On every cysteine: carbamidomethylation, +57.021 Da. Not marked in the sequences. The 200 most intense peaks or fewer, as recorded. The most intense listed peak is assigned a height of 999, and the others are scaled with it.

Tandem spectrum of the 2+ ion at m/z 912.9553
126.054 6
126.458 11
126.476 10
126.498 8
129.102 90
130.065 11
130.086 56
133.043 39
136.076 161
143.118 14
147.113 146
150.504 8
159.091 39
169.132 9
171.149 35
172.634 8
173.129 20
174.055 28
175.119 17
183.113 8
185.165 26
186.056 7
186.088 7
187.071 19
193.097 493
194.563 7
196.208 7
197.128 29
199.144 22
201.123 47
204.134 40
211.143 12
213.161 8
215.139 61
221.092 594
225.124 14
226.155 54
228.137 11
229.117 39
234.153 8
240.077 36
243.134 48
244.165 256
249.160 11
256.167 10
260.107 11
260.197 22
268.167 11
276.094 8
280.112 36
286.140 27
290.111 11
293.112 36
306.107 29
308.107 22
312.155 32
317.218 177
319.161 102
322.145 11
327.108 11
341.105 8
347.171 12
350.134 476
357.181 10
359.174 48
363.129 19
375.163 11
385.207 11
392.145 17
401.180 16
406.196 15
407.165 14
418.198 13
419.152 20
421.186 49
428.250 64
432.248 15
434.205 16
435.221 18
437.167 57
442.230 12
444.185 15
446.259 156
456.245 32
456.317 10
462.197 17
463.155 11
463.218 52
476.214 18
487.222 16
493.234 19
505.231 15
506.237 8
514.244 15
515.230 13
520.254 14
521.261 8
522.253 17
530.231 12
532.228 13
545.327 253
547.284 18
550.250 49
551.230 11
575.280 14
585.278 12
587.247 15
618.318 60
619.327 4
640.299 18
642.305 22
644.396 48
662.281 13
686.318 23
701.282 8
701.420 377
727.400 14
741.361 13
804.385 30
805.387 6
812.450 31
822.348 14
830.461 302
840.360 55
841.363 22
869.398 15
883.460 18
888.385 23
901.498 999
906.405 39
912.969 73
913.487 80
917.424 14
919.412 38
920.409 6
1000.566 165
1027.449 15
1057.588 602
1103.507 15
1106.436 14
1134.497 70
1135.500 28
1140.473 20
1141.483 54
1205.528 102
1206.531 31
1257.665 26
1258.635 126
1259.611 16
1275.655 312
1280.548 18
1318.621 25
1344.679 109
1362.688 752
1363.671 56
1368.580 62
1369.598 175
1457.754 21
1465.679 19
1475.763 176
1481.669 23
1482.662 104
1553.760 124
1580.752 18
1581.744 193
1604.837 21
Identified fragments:
129.102 → y1-H2O
130.086 → y1-NH3
136.076 → immonium Y
147.113 → y1
159.091 → immonium W
171.149 → int. VV-CO
173.129 → int. LS-CO
183.113 → int. LS-H2O
187.071 → int. EG
193.097 → a2
199.144 → int. VV
201.123 → int. LS
215.139 → int. EL-CO
221.092 → b2
225.124 → int. EL-H2O
229.117 → int. VE
243.134 → int. EL
256.167 → int. GVV
260.197 → y2
286.140 → int. EGV
293.112 → int. YE
306.107 → int. SW(diox)
317.218 → y3
350.134 → b3
363.129 → int. SW(diox)G
385.207 → int. EGVV
406.196 → int. YEL
428.250 → y4-H2O
435.221 → a4
446.259 → y4
462.197 → int. SW(diox)GV
463.218 → b4
476.214 → int. LSW(diox)G
522.253 → a5
545.327 → y5
550.250 → b5
644.396 → y6
701.420 → y7
812.450 → y8-H2O
830.461 → y8
901.498 → y9
906.405 → b8-H2O
1000.566 → y10
1057.588 → y11
1258.635 → y12-NH3
1275.655 → y12
1344.679 → y13-H2O
1362.688 → y13
1457.754 → y14-H2O
1475.763 → y14
Best hit: GYELSW(diox)GVAEGVVEGIK
Estimated confidence: 0.90
Alternative assignments: none found
Mods: dioxidation on W6 | Elemental formula: C82H125N19O28 | Calculated monoisotopic mass: 1823.8941 Da | Mass error: +1.0 ppm | Protein's organism: Sordaria macrospora | Precursor neutral mass: 1823.896 Da | Order not fixed by the main ion series: G1-Y2

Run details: The sample under study is from Sordaria macrospora. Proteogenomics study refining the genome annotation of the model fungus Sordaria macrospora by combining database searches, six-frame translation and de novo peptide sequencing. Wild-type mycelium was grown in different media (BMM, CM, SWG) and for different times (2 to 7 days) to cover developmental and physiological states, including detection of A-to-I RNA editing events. Experimental condition: strain: R19027 (wild type); genotype: wild type; genome: PRJNA391581; material: mycelium; time: 7 days; medium: BMM liquid medium; method: trypsin digestion, pH 8. Digestion protease: trypsin.